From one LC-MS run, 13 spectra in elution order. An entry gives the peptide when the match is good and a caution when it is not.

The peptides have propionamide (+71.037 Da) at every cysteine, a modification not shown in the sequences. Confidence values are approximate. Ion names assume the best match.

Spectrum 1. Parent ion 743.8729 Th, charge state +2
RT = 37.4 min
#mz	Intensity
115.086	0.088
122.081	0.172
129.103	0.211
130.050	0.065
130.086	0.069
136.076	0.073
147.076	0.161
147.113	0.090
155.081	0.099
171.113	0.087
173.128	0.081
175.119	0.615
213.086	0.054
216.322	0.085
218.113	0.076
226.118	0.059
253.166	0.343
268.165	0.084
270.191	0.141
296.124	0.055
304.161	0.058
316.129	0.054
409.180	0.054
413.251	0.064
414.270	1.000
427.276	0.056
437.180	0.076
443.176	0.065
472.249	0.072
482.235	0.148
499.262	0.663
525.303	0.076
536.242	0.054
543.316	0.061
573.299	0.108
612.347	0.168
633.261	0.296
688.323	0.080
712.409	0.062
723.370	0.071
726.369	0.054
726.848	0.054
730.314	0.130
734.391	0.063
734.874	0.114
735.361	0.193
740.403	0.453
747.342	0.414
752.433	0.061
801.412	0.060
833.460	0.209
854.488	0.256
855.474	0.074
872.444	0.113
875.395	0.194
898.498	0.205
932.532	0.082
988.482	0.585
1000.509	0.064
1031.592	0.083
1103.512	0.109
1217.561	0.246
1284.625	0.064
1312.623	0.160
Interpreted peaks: 175.119 y1 | 226.118 internal QP | 253.166 b2-17 | 270.191 b2 | 304.161 y2 | 316.129 internal PW(diox) | 482.235 b4-17 | 499.262 b4 | 612.347 b5 | 633.261 y4-17 | 712.409 a6 | 723.370 b6-17 | 730.314 y5-17 | 734.874 p-18^2+ | 735.361 p-17^2+ | 740.403 b6 | 747.342 y5 | 875.395 y6 | 988.482 y7 | 1103.512 y8 | 1217.561 y9 | 1284.625 a10 | 1312.623 b10
Peptide: IRNDIQPW(diox)QER (probable, 85%)
Modified residues: dioxidation on W8; Observed mass: 1485.731 Da

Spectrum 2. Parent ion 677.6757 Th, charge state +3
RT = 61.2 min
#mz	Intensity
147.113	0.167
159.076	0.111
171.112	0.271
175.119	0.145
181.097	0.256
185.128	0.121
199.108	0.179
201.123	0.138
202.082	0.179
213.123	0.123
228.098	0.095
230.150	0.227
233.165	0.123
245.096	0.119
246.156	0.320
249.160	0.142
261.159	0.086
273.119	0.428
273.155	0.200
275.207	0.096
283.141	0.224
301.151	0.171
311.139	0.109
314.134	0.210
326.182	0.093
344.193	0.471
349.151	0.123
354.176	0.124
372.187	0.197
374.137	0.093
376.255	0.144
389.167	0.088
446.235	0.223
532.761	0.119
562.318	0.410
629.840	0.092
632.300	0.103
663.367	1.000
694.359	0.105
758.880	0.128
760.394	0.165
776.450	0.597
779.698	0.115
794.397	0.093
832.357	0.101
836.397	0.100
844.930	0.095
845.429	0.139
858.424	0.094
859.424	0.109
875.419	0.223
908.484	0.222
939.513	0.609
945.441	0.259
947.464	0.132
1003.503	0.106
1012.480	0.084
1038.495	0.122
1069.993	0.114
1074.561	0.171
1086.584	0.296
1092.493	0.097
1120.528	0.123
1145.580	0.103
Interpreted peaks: 147.113 y1 | 181.097 b2-64 | 245.096 b2 | 314.134 internal PES | 326.182 internal SQK-18 | 344.193 internal SQK | 372.187 internal QKD | 374.137 b3 | 376.255 y3 | 562.318 y5 | 663.367 y6 | 776.450 y7 | 832.357 b7 | 939.513 y8 | 945.441 b8 | 1086.584 y9 | 1092.493 b9
Peptide: M(ox)PESQKDIFYITGESK(me)K (possible, 40%) or M(ox)PESQKDIFYITGE(me)SKK (unlikely, 30%)
Observed mass: 2030.005 Da

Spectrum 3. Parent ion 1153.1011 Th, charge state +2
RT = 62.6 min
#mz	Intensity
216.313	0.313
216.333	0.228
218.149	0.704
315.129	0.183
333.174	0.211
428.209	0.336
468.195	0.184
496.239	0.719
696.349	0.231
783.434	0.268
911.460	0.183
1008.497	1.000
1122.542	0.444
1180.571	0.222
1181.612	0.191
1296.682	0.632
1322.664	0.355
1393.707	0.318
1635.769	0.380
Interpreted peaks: 218.149 y2 | 315.129 internal GDAA | 333.174 y3 | 496.239 y4 | 696.349 y6 | 783.434 b8 | 911.460 y8 | 1008.497 y9 | 1122.542 y10 | 1296.682 b13 | 1322.664 y12 | 1393.707 y13 | 1635.769 y15
Peptide: LIGDAAKNQASLNPTNTVYDAK isolated at M+1 (confident, 99%)
Modified residues: none; Observed mass: 2304.188 Da (M+1 peak)

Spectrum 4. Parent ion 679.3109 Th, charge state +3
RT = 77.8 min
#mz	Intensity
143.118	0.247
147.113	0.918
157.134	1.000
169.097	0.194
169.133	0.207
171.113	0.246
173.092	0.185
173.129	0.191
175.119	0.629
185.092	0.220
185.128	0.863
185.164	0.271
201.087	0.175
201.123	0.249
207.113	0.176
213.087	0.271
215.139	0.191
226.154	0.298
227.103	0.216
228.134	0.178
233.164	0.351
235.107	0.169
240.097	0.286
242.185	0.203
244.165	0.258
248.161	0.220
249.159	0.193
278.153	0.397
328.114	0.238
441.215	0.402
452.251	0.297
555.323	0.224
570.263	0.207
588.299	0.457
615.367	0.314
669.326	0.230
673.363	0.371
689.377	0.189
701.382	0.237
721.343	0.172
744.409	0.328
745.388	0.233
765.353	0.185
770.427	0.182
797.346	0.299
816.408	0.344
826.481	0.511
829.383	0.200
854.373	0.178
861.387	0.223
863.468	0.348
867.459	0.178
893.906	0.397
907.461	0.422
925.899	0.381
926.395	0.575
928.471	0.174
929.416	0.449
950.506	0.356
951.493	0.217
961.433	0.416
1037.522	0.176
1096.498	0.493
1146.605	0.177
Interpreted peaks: 147.113 y1 | 157.134 a2 | 185.128 b2 | 278.153 y2 | 441.215 y3 | 570.263 y4 | 669.326 y5 | 765.353 y12-64^2+ | 797.346 y12^2+ | 829.383 y13-64^2+ | 861.387 y13^2+ | 893.906 y14-64^2+ | 925.899 y14^2+ | 926.395 y14^2+ isotope
Peptide: LAEQAERYEEM(ox)VEYMK isolated at M+1 (confident, 99%)
Modified residues: oxidation on M11; Observed mass: 2034.911 Da (M+1 peak)

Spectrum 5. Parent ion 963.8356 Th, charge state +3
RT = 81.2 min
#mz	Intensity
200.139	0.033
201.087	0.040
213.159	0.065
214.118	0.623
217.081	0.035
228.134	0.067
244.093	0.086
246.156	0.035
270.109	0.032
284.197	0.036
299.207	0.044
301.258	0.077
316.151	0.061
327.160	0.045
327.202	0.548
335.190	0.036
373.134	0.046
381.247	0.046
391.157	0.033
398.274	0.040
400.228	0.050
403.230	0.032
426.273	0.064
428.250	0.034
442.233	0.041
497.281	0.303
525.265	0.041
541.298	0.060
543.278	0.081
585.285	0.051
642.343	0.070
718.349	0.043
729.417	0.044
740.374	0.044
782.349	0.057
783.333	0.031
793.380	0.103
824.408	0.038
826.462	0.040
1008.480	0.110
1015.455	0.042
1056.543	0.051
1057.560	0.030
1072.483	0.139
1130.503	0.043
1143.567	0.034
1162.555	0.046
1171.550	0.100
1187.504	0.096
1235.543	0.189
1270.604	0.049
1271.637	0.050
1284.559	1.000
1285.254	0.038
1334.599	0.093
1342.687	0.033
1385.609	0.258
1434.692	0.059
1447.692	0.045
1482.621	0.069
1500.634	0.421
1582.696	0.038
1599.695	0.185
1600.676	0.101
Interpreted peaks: 213.159 b2 | 246.156 y2 | 284.197 internal VAL | 299.207 a3 | 327.202 b3 | 373.134 internal NEE | 400.228 y4 | 497.281 y5 | 585.285 b5 | 740.374 y7 | 826.462 b7 | 1008.480 y10-64 | 1015.455 y9 | 1056.543 b9 | 1072.483 y10 | 1171.550 y11-64 | 1235.543 y11 | 1270.604 y12-64 | 1334.599 y12 | 1447.692 y13
Peptide: VINEEKLTESKVALVYGQM(ox)NEPPGAR isolated at M+1 (confident, 99%)
Modified residues: oxidation on M19; Observed mass: 2888.485 Da (M+1 peak)

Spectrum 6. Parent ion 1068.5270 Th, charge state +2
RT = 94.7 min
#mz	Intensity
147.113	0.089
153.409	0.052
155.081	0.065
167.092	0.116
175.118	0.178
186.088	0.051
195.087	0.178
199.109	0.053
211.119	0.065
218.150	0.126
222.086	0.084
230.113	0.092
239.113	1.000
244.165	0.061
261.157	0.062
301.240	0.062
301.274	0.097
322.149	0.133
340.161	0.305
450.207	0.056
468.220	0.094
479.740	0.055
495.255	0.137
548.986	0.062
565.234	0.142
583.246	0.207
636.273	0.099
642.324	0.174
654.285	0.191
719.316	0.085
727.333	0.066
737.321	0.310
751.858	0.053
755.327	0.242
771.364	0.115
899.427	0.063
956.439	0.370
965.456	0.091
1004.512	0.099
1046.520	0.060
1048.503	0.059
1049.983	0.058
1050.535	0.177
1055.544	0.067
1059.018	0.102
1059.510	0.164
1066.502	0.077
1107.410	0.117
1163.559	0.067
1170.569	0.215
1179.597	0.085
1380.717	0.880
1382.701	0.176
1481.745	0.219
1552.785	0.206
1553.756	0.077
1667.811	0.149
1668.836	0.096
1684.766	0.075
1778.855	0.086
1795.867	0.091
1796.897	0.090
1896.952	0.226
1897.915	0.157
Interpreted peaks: 147.113 y1 | 186.088 internal GQ | 199.109 internal TP | 211.119 a2 | 218.150 y2 | 230.113 internal TQ | 239.113 b2 | 322.149 b3-18 | 340.161 b3 | 450.207 b4-18 | 468.220 b4 | 495.255 y5 | 565.234 b5-18 | 583.246 b5 | 636.273 b6-18 | 642.324 y6 | 654.285 b6 | 727.333 a7 | 737.321 b7-18 | 755.327 b7 | 771.364 y7 | 899.427 y8 | 956.439 y9 | 965.456 b9 | 1048.503 b10-18 | 1059.018 p-18^2+ | 1059.510 p-17^2+ | 1066.502 b10 | 1170.569 y11 | 1179.597 b11 | 1380.717 y13 | 1481.745 y14 | 1552.785 y15 | 1667.811 y16 | 1778.855 y17-17 | 1795.867 y17 | 1896.952 y18
Peptide: THTQDATPLTLGQEFGGYAK isolated at M+1 (confident, 99%)
Modified residues: none; Observed mass: 2135.039 Da (M+1 peak)

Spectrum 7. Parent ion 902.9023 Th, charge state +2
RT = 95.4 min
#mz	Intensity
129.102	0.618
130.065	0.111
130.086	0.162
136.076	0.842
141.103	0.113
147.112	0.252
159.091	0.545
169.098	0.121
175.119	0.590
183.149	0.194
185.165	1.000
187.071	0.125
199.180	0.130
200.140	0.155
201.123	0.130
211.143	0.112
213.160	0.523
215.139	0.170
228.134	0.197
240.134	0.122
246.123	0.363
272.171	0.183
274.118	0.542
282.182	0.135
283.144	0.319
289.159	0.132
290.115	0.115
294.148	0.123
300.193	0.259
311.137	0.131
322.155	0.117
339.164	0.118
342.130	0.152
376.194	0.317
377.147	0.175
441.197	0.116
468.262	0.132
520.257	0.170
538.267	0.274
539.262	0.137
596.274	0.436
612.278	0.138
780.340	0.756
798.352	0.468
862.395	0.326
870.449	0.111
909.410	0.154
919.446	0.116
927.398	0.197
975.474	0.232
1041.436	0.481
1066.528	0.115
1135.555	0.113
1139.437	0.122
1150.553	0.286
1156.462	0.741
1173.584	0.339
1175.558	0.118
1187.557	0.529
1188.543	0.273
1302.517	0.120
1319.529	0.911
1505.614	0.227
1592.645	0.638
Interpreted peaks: 136.076 imm Y | 159.091 imm W | 175.119 y1 | 185.165 a2 | 213.160 b2 | 246.123 internal SW-28 | 274.118 internal SW | 282.182 b3-18 | 289.159 y2 | 300.193 b3 | 376.194 y3 | 468.262 b4-18 | 539.262 y4 | 596.274 y5 | 780.340 y6-18 | 798.352 y6 | 927.398 y7 | 1041.436 y8 | 1139.437 y9-17 | 1156.462 y9 | 1302.517 y10-17 | 1319.529 y10 | 1505.614 y11 | 1592.645 y12
Peptide: LVSWYDNEW(ox)GYSNR (likely, 75%)
Observed mass: 1803.790 Da

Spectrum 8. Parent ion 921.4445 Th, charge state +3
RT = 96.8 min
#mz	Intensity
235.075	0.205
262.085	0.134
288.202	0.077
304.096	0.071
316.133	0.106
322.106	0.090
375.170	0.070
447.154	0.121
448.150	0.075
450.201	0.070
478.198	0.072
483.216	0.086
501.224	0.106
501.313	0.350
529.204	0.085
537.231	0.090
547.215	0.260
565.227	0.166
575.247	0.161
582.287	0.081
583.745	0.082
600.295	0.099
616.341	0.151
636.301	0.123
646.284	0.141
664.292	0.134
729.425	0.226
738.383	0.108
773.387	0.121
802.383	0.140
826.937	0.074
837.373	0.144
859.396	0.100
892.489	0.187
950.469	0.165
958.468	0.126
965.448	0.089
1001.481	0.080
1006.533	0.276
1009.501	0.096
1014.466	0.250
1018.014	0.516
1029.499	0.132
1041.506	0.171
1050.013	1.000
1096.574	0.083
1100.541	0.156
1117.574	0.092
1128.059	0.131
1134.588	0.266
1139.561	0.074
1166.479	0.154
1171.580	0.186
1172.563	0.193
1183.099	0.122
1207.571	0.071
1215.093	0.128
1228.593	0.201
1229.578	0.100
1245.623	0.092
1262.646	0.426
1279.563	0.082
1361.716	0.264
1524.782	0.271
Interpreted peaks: 450.201 y8-18^2+ | 636.301 y12^2+ | 738.383 y7-64 | 802.383 y7 | 950.469 y9-64 | 1014.466 y9 | 1166.479 b12 | 1279.563 b13
Peptide: NMITGAATM(diox)DGAILVVSAPDGPM(ox)PQTR (unlikely, 20%) or NM(diox)ITGAATMDGAILVVSAPDGPM(ox)PQTR (unlikely, 15%)
Observed mass: 2761.312 Da

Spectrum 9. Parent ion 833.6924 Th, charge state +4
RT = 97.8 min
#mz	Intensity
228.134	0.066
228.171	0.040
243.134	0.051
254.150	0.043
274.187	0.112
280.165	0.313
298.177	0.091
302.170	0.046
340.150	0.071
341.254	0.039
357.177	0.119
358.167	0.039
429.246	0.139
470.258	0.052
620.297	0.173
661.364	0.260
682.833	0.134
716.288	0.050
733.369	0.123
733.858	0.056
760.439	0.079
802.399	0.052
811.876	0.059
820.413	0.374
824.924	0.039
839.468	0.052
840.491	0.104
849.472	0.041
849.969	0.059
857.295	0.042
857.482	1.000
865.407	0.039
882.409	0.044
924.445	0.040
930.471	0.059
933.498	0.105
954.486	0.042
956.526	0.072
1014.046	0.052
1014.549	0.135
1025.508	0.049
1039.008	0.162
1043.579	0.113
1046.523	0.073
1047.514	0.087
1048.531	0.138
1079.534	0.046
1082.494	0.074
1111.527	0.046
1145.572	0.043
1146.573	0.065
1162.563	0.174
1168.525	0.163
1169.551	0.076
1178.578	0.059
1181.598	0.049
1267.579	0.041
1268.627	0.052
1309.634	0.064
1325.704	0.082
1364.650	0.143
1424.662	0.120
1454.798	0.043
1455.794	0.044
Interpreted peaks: 254.150 internal PVG | 280.165 internal PIS-18 | 298.177 internal PIS | 357.177 internal GAEV | 429.246 y9^2+ | 470.258 y10-17^2+ | 661.364 y7 | 760.439 y8 | 839.468 y9-18 | 857.482 y9 | 924.445 b18^2+ | 1039.008 b21^2+ | 1043.579 y11 | 1178.578 b24-18^2+ | 1454.798 y30-17^2+
Peptide: AVSM(ox)TSTDGLKRGAEVIDTGAPISVPVGTGTLGR isolated at M+2 (possible, 60%)
Observed mass: 3330.740 Da (M+2 peak)

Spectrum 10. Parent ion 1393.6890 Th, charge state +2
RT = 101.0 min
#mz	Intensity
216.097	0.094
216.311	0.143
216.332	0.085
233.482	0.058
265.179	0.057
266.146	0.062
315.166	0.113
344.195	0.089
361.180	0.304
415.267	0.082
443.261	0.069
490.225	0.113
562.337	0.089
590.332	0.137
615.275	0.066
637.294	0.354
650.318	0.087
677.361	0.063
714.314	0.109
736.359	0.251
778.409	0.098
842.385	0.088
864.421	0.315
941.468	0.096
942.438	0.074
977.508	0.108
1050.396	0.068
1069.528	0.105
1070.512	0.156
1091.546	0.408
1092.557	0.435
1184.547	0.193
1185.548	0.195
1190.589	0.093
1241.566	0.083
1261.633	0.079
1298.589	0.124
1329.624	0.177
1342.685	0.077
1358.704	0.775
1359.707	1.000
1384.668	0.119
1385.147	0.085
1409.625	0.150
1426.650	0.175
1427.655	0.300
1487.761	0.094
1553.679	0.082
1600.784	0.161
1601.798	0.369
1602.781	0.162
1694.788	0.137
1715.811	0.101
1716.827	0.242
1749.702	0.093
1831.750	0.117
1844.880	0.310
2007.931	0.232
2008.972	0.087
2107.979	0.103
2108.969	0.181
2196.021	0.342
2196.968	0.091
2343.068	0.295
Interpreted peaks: 216.097 internal SQ | 315.166 internal SQV | 344.195 b3 | 361.180 y3 | 415.267 a4 | 443.261 b4 | 490.225 y4 | 562.337 a5 | 590.332 b5 | 637.294 y5 | 677.361 b6 | 714.314 b12^2+ | 736.359 y6 | 778.409 b7 | 864.421 y7 | 941.468 b8 | 977.508 y8 | 1069.528 b9 | 1091.546 y9 | 1092.557 y9 isotope | 1184.547 b10 | 1185.548 b10 isotope | 1261.633 y11 | 1298.589 b11 | 1358.704 y12 | 1359.707 y12 isotope | 1384.668 p-17^2+ | 1409.625 b12-18 | 1427.655 b12 | 1487.761 y13 | 1601.798 y14 | 1694.788 b15 | 1716.827 y15 | 1844.880 y16 | 2007.931 y17 | 2108.969 y18 | 2196.021 y19 | 2343.068 y20
Peptide: KSQVFSTYQDNQ(deam)PAVNIQVFEGER isolated at M+1 (probable, 90%)
Modified residues: deamidation on Q12; Observed mass: 2785.363 Da (M+1 peak)

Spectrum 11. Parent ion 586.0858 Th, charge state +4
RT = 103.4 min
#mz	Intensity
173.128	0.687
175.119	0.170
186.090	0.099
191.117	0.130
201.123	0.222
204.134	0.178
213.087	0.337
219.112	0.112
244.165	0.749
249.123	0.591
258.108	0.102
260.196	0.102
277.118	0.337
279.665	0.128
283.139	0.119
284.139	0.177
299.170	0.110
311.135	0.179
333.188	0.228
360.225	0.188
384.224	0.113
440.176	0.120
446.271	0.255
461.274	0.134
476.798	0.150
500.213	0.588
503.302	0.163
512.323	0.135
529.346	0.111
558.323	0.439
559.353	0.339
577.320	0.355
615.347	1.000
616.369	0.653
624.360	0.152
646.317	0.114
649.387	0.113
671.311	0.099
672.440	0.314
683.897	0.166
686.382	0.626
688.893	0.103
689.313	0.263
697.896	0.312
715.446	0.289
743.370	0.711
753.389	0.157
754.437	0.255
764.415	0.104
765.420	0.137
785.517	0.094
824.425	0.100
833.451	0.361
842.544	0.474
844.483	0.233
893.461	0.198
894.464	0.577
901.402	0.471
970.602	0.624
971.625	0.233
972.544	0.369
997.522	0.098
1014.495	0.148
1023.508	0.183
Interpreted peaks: 204.134 y2 | 279.665 y6^2+ | 299.170 y7-18^2+ | 360.225 y4 | 461.274 y5 | 503.302 b14^3+ | 512.323 b5 | 558.323 y6 | 615.347 y7 | 624.360 b12^2+ | 686.382 y8 | 688.893 b13-18^2+ | 697.896 b13^2+ | 754.437 b14^2+ | 833.451 y9
Peptide: VGLKNPNRPIASFIFAGPTGVGK isolated at M+1 (probable, 90%)
Modified residues: none; Observed mass: 2340.314 Da (M+1 peak)

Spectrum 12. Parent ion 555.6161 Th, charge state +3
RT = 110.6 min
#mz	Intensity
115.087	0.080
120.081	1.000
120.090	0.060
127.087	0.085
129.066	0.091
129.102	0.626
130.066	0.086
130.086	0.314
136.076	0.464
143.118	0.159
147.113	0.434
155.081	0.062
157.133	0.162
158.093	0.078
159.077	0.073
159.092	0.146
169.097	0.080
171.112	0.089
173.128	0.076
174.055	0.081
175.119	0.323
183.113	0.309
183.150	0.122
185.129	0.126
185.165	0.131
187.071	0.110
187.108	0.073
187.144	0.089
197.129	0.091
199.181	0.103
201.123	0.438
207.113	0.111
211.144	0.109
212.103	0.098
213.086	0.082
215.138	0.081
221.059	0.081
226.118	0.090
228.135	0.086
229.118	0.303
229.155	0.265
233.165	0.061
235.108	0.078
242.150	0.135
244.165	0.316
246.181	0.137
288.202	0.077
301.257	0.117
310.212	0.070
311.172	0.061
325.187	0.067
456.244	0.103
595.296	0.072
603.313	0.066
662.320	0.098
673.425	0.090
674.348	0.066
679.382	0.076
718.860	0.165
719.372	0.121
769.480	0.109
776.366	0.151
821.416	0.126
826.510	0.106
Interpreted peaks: 129.102 y1-18 | 130.086 y1-17 | 147.113 y1 | 159.092 imm W | 201.123 a2 | 229.118 b2 | 229.155 y2-17 | 242.150 internal LAG | 246.181 y2 | 595.296 y4 | 662.320 y11^2+ | 718.860 y12^2+ | 776.366 y13^2+
Peptide: LDLAGRDLTDW(ox)M(ox)VK (possible, 40%)
Observed mass: 1663.826 Da

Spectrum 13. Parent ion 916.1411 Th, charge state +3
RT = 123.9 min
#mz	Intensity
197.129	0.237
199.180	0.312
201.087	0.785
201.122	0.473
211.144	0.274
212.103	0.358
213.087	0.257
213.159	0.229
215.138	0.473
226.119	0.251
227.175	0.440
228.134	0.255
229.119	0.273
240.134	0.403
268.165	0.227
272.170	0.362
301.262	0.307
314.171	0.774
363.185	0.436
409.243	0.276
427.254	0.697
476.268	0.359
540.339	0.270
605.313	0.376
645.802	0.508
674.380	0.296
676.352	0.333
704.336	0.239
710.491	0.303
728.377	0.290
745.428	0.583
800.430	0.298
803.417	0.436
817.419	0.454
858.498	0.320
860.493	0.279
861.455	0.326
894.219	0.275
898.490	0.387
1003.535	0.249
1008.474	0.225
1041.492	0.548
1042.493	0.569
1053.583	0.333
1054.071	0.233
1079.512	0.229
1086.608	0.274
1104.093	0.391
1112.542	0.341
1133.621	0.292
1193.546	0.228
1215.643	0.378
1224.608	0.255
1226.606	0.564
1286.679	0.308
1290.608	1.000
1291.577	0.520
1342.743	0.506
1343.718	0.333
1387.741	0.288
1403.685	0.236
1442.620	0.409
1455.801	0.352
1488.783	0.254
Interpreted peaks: 201.087 b2 | 314.171 b3 | 363.185 y3 | 409.243 b4-18 | 427.254 b4 | 476.268 y4 | 540.339 b5 | 605.313 y5 | 645.802 y12^2+ | 676.352 y6 | 1008.474 y9 | 1079.512 y10 | 1193.546 y11 | 1226.606 y12-64 | 1290.608 y12 | 1342.743 b12 | 1403.685 y13 | 1455.801 b13
Peptide: EAILLVFANKQDLPNAM(ox)NAAEITDK isolated at M+1 (probable, 85%) or EAILLVFAN(deam)KQDLPNAM(ox)NAAEITDK (unlikely, 10%)
Modified residues: oxidation on M17; Observed mass: 2745.401 Da (M+1 peak)

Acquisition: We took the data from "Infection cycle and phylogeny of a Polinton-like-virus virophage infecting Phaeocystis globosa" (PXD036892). Sample conditions: method: Q Exactive HF. Cleavage enzyme: trypsin. Fragmentation mode: HCD.